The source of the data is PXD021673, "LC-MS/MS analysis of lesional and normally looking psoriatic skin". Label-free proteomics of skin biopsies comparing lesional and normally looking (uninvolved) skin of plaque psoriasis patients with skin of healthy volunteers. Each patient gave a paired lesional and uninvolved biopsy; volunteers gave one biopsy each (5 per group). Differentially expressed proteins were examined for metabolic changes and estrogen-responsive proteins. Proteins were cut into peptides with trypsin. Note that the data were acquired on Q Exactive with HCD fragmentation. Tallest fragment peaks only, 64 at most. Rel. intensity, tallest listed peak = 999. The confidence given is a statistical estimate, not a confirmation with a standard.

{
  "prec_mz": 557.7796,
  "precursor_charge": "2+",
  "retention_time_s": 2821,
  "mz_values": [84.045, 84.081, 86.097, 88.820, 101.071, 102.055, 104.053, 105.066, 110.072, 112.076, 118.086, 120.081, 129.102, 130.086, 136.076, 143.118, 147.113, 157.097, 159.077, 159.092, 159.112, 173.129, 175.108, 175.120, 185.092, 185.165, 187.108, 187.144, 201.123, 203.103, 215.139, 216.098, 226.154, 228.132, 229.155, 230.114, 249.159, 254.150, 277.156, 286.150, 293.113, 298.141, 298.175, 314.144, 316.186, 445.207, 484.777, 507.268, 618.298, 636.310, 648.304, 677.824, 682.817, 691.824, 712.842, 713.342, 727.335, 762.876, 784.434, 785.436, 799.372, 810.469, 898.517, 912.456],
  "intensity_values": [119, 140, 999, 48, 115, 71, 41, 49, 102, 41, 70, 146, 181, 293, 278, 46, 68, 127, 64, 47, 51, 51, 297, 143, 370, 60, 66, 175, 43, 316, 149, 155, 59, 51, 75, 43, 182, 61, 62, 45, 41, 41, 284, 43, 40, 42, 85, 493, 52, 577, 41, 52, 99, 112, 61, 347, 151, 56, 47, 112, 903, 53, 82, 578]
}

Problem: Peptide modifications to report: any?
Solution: Negative.

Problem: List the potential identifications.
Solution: TTLYEGFQR (confidence 99%)

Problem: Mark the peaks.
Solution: {"84.045": "immonium E-H2O", "86.097": "immonium L/I", "101.071": "immonium Q", "102.055": "immonium E", "120.081": "immonium F", "136.076": "immonium Y", "175.108": "a2", "175.120": "y1", "185.092": "b2-H2O", "187.144": "int. TL-CO", "203.103": "b2", "215.139": "int. TL", "249.159": "int. LY-CO", "277.156": "int. LY", "286.150": "y2-NH3", "293.113": "int. YE", "298.175": "b3-H2O", "316.186": "b3", "507.268": "y4", "618.298": "y5-H2O", "636.310": "y5", "799.372": "y6", "912.456": "y7"}

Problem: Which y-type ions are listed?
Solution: y1, y4, y5, y6 and y7.

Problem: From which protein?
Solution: Long-chain-fatty-acid--CoA ligase 1 (ACSL1, P33121), residues 90 to 98.